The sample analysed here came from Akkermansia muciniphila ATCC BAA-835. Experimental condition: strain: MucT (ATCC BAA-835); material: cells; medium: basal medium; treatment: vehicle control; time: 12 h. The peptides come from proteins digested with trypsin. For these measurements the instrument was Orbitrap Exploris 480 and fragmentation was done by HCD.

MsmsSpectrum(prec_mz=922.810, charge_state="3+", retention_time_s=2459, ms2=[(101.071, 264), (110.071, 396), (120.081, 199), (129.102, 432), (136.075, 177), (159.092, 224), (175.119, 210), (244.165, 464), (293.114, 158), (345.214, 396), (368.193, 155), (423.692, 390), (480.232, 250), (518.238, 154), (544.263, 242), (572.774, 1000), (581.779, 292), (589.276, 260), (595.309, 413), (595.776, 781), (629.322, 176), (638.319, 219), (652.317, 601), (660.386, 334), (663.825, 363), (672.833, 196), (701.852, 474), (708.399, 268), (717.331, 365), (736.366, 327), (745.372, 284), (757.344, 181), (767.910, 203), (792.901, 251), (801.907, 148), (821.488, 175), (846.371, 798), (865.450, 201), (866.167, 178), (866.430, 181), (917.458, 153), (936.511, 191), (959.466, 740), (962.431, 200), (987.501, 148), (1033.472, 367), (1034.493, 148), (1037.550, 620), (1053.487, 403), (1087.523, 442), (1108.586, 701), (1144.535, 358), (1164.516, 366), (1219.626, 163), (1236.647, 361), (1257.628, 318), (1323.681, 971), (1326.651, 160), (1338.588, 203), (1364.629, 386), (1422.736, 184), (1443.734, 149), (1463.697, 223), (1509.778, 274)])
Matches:
1) M[Oxidation]RDVAQEIQGLSVSQATDILSYTPK, 0.99
Chemical formula: C118H196N32O42S; Calculated mass: 2765.3906 Da; Matched intensity: 59%; Protein: Large ribosomal subunit protein uL22 (rplV, B2UMT4); Protein positions: 17-41; Protein's organism: Akkermansia muciniphila; Measured neutral mass: 2765.408 Da; Residues the ladder does not order: M1-V4, S21-Y22, P24-K25
Ions assigned:
244.165 y2
345.214 y3
595.309 y5
708.399 y6
821.488 y7
936.511 y8
1037.550 y9
1108.586 y10
1236.647 y11
1323.681 y12
1422.736 y13
1509.778 y14
518.238 b4
589.276 b5
717.331 b6
846.371 b7
423.692 b7^2
959.466 b8
480.232 b8^2
1087.523 b9
544.263 b9^2
1144.535 b10
572.774 b10^2
1257.628 b11
629.322 b11^2
672.833 b12^2
1443.734 b13
129.102 y1-18
1219.626 y11-17
1326.651 b12-18
663.825 b12-18^2
101.071 Q immonium
136.075 Y immonium
Likely also present: GNRENWPGAAHLVSIMAQMDDNIAR, charge 3, m/z 922.78; its peaks: y1 175.119, y8 962.431, y9 1033.472, b10 1053.487, y10 1164.516, y12 1364.629, y13 1463.697